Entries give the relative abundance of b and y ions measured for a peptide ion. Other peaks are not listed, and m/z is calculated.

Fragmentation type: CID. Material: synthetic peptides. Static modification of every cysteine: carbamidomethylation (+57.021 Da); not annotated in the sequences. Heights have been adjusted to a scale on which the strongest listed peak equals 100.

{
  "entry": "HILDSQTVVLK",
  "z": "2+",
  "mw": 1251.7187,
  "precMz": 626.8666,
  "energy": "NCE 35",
  "productMz": [251.150, 260.197, 280.194, 359.265, 364.234, 387.740, 398.203, 447.738, 458.334, 479.261, 497.272, 501.795, 553.814, 558.337, 559.381, 566.293, 687.440, 694.352, 774.472, 795.400, 889.499, 894.468, 993.536, 1002.583, 1106.620, 1115.667],
  "abundance": [34, 4, 1, 5, 3, 1, 1, 2, 2, 9, 2, 1, 1, 1, 2, 1, 1, 1, 14, 3, 20, 8, 13, 100, 6, 13],
  "assignment": ["b2", "y2", "y5^2", "y3", "b3", "y7^2", "b7^2", "b8^2", "y4", "b4", "b9^2", "y9^2", "b10^2", "y10^2", "y5", "b5", "y6", "b6", "y7", "b7", "y8", "b8", "b9", "y9", "b10", "y10"]
}

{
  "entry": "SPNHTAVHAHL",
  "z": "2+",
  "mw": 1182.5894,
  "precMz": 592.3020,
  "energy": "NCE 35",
  "productMz": [185.092, 269.124, 269.161, 299.135, 340.198, 374.709, 422.707, 436.194, 443.238, 458.225, 477.257, 500.260, 526.755, 537.242, 548.786, 576.325, 608.279, 647.362, 707.347, 748.410, 844.406, 885.469, 915.443, 999.512, 1052.502, 1096.565],
  "abundance": [1, 23, 23, 1, 15, 1, 1, 13, 23, 2, 28, 60, 100, 12, 14, 13, 5, 23, 19, 27, 15, 23, 27, 3, 1, 1],
  "assignment": ["b2", "b5^2", "y2", "b3", "y3", "y7^2", "b8^2", "b4", "y8^2", "b9^2", "y4", "y9^2", "b10^2", "b5", "y10^2", "y5", "b6", "y6", "b7", "y7", "b8", "y8", "b9", "y9", "b10", "y10"]
}

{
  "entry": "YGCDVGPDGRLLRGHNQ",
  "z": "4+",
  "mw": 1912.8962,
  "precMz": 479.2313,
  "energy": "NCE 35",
  "productMz": [147.076, 204.438, 221.092, 228.104, 242.133, 261.119, 279.828, 306.154, 350.869, 381.123, 389.211, 398.178, 421.562, 440.569, 455.200, 473.592, 487.242, 496.150, 497.289, 506.249, 511.934, 525.799, 539.225, 551.935, 565.278, 583.313, 584.285, 589.950, 595.218, 611.301, 631.839, 652.240, 652.309, 660.350, 709.884, 724.385, 730.359, 749.292, 758.870, 767.398, 827.399, 837.469, 847.413, 864.319, 875.924, 921.341, 1077.442],
  "abundance": [2, 1, 9, 1, 1, 3, 1, 1, 49, 8, 1, 1, 18, 52, 1, 3, 1, 11, 4, 3, 34, 7, 1, 10, 98, 3, 100, 16, 4, 1, 14, 4, 4, 21, 7, 1, 1, 1, 2, 7, 1, 1, 1, 6, 1, 1, 1],
  "assignment": ["y1", "y5^3", "b2", "y4^2", "y6^3", "y2", "y7^3", "y5^2", "y9^3", "b3", "y10^3", "y3", "y11^3", "y12^3", "y4", "y13^3", "b13^3", "b4", "y8^2", "b14^3", "y14^3", "y9^2", "b10^2", "b15^3", "y15^3", "y10^2", "y16^3", "b16^3", "b5", "y5", "y11^2", "b6", "b12^2", "y12^2", "y13^2", "y6", "b13^2", "b7", "b14^2", "y14^2", "b15^2", "y7", "y15^2", "b8", "y16^2", "b9", "b10"]
}

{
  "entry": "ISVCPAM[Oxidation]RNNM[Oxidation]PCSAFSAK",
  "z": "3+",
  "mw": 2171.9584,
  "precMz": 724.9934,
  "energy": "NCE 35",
  "productMz": [218.150, 262.147, 300.192, 305.182, 434.205, 452.250, 460.222, 466.228, 507.723, 523.250, 523.287, 557.275, 580.271, 610.320, 628.312, 653.789, 699.816, 702.315, 770.350, 773.334, 775.348, 782.330, 808.853, 825.846, 857.379, 861.365, 867.403, 934.899, 937.394, 978.415, 986.928, 1013.934, 1014.438, 1030.444, 1045.492, 1128.481, 1159.535, 1242.524, 1306.570],
  "abundance": [1, 1, 1, 1, 4, 2, 7, 1, 2, 1, 1, 1, 2, 4, 2, 12, 7, 3, 1, 3, 2, 1, 1, 12, 100, 5, 15, 2, 51, 2, 15, 5, 2, 14, 1, 1, 1, 1, 1],
  "assignment": ["y2", "y5^2", "b3", "y3", "y8^2", "y4", "b4", "b8^2", "y9^2", "b9^2", "y5", "b5", "b10^2", "y6", "b6", "b11^2", "y12^2", "b12^2", "y7", "y13^2", "b7", "b13^2", "y14^2", "b14^2", "y15^2", "b15^2", "y8", "b16^2", "y16^2", "b17^2", "y17^2", "b18^2", "y9", "y18^2", "b9", "y10", "b10", "y11", "b11"]
}

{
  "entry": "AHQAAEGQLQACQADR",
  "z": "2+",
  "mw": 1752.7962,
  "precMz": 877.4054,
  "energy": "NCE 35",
  "productMz": [290.146, 337.162, 361.183, 408.199, 453.725, 479.236, 489.242, 517.754, 545.259, 553.273, 608.279, 633.288, 638.291, 649.272, 665.300, 673.810, 720.309, 773.357, 790.350, 793.359, 841.887, 848.368, 906.443, 961.452, 1034.501, 1089.511, 1105.538, 1146.532, 1265.569, 1275.575, 1346.612, 1393.628, 1417.649, 1464.665, 1545.707, 1579.692],
  "abundance": [2, 24, 6, 16, 1, 20, 12, 1, 1, 1, 46, 1, 1, 37, 11, 2, 62, 26, 1, 37, 16, 63, 41, 50, 44, 21, 28, 100, 10, 51, 44, 7, 49, 6, 32, 16],
  "assignment": ["y2", "b3", "y3", "b4", "b9^2", "b5", "y4", "b10^2", "y9^2", "b11^2", "b6", "b12^2", "y11^2", "y5", "b7", "y12^2", "y6", "y14^2", "b15^2", "b8", "y15^2", "y7", "b9", "y8", "b10", "y9", "b11", "y10", "b12", "y11", "y12", "b13", "y13", "b14", "y14", "b15"]
}

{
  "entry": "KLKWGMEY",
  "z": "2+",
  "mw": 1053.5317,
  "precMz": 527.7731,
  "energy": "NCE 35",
  "productMz": [182.081, 242.186, 307.195, 311.124, 370.281, 372.715, 407.184, 437.236, 442.164, 499.186, 556.361, 613.382, 685.265, 744.423, 813.360, 873.465, 926.444],
  "abundance": [23, 14, 1, 8, 17, 3, 1, 72, 4, 5, 8, 5, 33, 36, 69, 40, 100],
  "assignment": ["y1", "b2", "b5^2", "y2", "b3", "b6^2", "y6^2", "b7^2", "y3", "y4", "b4", "b5", "y5", "b6", "y6", "b7", "y7"]
}

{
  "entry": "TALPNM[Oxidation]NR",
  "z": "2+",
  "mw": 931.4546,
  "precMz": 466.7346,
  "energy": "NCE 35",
  "productMz": [173.092, 175.119, 275.624, 286.176, 289.162, 324.150, 380.692, 383.229, 416.211, 436.197, 497.272, 550.240, 644.307, 647.293, 758.350, 760.377, 831.414],
  "abundance": [16, 1, 1, 22, 1, 35, 100, 1, 1, 1, 1, 2, 1, 93, 1, 11, 1],
  "assignment": ["b2", "y1", "y4^2", "b3", "y2", "y5^2", "y6^2", "b4", "y7^2", "y3", "b5", "y4", "b6", "y5", "b7", "y6", "y7"]
}

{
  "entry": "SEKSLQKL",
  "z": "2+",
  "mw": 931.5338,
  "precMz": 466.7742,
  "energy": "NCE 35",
  "productMz": [132.102, 217.082, 251.173, 260.197, 273.150, 337.179, 345.177, 358.737, 388.255, 401.227, 423.258, 432.209, 501.340, 545.293, 588.372, 673.352, 716.466, 801.446, 845.509],
  "abundance": [1, 26, 1, 39, 1, 8, 11, 85, 12, 24, 13, 20, 15, 21, 74, 100, 58, 26, 1],
  "assignment": ["y1", "b2", "y4^2", "y2", "b5^2", "b6^2", "b3", "y6^2", "y3", "b7^2", "y7^2", "b4", "y4", "b5", "y5", "b6", "y6", "b7", "y7"]
}

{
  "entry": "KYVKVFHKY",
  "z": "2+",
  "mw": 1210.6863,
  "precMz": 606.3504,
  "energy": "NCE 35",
  "productMz": [182.081, 292.166, 310.176, 347.190, 391.234, 411.237, 447.235, 451.766, 460.771, 515.813, 519.329, 542.303, 594.303, 618.397, 693.372, 765.466, 821.467, 902.525, 920.535, 1030.620, 1083.599],
  "abundance": [1, 4, 11, 1, 5, 1, 6, 13, 1, 100, 5, 25, 10, 4, 7, 5, 10, 30, 16, 1, 15],
  "assignment": ["y1", "b2", "y2", "y5^2", "b3", "y6^2", "y3", "b7^2", "y7^2", "b8^2", "b4", "y8^2", "y4", "b5", "y5", "b6", "y6", "b7", "y7", "b8", "y8"]
}